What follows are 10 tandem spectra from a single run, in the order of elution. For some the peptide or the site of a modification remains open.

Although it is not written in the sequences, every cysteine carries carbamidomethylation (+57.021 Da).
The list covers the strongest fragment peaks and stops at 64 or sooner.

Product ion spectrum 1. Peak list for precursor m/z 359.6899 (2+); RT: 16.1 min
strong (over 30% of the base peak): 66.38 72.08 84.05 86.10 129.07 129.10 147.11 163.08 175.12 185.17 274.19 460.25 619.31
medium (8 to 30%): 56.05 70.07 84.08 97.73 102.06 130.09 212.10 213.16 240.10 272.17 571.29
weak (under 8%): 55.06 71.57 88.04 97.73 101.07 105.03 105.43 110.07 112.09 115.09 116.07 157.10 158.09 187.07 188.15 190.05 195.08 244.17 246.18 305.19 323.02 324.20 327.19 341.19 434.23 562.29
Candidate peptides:
1. VGGAEGTK (likely)
Interpreted peaks: 72.08 [imm. V], 84.05 [imm. E-H2O], 84.08 [imm. K-NH3], 102.06 [imm. E], 129.10 [a2], 130.09 [y1-NH3], 147.11 [y1], 157.10 [b2], 305.19 [y3], 434.23 [y4], 562.29 [y6], 619.31 [y7]

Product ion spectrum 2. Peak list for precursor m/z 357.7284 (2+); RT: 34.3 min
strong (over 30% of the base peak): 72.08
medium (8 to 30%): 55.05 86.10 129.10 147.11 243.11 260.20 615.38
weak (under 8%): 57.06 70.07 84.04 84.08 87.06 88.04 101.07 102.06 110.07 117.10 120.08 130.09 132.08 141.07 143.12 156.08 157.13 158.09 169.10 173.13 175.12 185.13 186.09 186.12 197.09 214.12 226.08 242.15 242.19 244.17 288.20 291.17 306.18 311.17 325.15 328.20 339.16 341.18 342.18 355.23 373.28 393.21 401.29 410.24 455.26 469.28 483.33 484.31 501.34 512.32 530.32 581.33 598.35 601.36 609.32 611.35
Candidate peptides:
1. LAGNVLK (possible)
2. ALAQALK (unlikely)
More than one peptide fits the precursor and some of the fragments.
Interpreted peaks (top candidate): 72.08 [imm. V], 84.08 [imm. K-NH3], 86.10 [imm. L/I], 87.06 [imm. N], 129.10 [y1-H2O], 130.09 [y1-NH3], 147.11 [y1], 157.13 [a2], 185.13 [b2], 186.12 [internal-NV-CO], 214.12 [internal-NV], 242.15 [b3], 242.19 [y2-H2O], 243.11 [internal-AGN], 260.20 [y2], 339.16 [b4-NH3], 342.18 [internal-AGNV], 455.26 [b5], 530.32 [y5], 601.36 [y6]

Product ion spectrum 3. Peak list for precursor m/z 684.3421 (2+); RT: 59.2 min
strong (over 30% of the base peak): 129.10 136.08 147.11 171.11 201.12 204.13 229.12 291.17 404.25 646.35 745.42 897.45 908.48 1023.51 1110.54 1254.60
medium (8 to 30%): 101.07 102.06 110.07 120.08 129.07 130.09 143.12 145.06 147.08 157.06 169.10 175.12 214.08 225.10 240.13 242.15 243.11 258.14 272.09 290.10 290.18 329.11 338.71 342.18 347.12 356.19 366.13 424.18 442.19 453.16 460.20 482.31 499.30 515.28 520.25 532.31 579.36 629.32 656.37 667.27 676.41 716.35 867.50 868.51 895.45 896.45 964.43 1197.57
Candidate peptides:
1. ISGSFRVSDM[Oxidation]PR (unlikely)
2. IGSHCYRYRR (unlikely)
More than one peptide fits the precursor and some of the fragments.
Interpreted peaks (top candidate): 120.08 [imm. F], 175.12 [y1], 201.12 [b2], 240.13 [b3-H2O], 258.14 [b3], 1023.51 [y8], 1110.54 [y9], 1254.60 [y11]

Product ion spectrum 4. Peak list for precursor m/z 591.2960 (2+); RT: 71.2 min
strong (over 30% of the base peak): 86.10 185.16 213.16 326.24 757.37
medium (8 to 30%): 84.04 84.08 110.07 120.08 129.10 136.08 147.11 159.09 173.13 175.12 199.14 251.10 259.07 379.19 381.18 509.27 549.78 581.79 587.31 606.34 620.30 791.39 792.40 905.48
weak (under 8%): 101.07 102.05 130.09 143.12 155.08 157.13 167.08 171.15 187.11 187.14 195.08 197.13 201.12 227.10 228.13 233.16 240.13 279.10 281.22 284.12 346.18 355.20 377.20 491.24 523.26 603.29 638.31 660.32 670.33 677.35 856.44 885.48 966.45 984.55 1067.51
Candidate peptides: none found
Several fragments fit a peptide of similar m/z: VLLVPGPEKET, charge 2, m/z 591.34; its peaks: 213.16 [b2], 326.24 [b3], 377.20 [y3], 603.29 [y5], 660.32 [y6], 757.37 [y7], 856.44 [y8]

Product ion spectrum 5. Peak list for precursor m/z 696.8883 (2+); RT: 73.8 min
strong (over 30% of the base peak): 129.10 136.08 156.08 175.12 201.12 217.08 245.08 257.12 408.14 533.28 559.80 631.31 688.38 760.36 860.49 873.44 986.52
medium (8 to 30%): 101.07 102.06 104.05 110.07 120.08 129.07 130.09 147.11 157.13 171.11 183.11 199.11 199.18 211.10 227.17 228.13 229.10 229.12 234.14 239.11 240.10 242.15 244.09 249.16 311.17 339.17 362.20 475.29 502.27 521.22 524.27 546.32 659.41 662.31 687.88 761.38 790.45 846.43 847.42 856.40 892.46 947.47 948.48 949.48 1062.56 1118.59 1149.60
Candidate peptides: unknown

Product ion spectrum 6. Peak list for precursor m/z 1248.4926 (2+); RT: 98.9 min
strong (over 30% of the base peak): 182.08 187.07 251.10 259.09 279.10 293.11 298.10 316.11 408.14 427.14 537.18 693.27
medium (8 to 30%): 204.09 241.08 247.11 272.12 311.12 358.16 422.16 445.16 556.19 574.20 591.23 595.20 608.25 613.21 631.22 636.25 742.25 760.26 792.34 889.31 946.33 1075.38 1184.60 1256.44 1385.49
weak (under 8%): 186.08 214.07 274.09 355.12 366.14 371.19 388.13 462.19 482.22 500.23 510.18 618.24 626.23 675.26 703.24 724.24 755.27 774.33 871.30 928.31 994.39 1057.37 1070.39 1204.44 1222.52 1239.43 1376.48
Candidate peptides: not identified

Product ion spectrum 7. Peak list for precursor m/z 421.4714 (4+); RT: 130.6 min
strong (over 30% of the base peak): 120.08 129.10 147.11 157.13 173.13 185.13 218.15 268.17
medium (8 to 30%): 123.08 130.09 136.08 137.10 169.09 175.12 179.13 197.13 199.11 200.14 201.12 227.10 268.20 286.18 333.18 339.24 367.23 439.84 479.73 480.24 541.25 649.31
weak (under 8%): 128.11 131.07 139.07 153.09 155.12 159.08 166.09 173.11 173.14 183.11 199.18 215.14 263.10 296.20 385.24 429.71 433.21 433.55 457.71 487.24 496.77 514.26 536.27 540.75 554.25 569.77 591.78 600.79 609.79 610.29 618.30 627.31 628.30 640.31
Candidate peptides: no peptide assigned

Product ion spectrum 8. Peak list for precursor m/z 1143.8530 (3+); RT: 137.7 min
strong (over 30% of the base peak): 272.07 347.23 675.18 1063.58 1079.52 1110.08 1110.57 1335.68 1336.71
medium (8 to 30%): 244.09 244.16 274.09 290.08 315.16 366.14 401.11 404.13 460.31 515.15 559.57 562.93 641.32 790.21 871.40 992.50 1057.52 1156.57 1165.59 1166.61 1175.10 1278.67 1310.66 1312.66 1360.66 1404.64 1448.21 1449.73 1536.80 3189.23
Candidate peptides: unidentified

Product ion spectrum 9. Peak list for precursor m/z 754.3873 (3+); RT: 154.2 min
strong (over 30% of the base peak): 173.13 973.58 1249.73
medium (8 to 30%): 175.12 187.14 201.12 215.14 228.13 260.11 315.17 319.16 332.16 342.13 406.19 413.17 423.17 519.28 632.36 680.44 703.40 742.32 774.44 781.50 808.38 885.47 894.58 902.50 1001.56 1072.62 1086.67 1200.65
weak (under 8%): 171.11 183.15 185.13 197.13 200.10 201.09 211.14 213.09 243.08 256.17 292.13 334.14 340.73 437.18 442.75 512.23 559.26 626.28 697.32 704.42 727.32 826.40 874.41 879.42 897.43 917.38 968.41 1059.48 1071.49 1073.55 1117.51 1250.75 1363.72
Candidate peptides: unknown
Several fragments fit a peptide of similar m/z: SINPDEAVAYGAAVQAAILSGDK, charge 3, m/z 754.06; its peaks: 201.12 [b2], 315.17 [b3], 319.16 [y3], 406.19 [y4], 519.28 [y5], 632.36 [y6], 703.40 [y7], 727.32 [b7], 774.44 [y8], 826.40 [b8], 897.43 [b9], 902.50 [y9], 1001.56 [y10], 1117.51 [b11], 1200.65 [y13], 1363.72 [y14]

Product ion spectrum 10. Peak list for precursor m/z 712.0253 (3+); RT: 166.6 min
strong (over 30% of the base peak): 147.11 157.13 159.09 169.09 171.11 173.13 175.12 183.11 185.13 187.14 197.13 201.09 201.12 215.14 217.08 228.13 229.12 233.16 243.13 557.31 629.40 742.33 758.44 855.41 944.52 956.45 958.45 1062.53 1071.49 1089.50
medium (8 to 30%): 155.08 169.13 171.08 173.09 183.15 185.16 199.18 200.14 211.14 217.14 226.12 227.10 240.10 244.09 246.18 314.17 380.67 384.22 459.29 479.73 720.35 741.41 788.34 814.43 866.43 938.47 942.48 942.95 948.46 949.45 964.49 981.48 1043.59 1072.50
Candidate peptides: no peptide assigned

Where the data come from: The sample originates from Mus musculus. Experimental condition: material: whole brain; genotype: wild type (Grb2 fl/fl control). The sample was digested using trypsin. Instrument: Q Exactive Plus, HCD.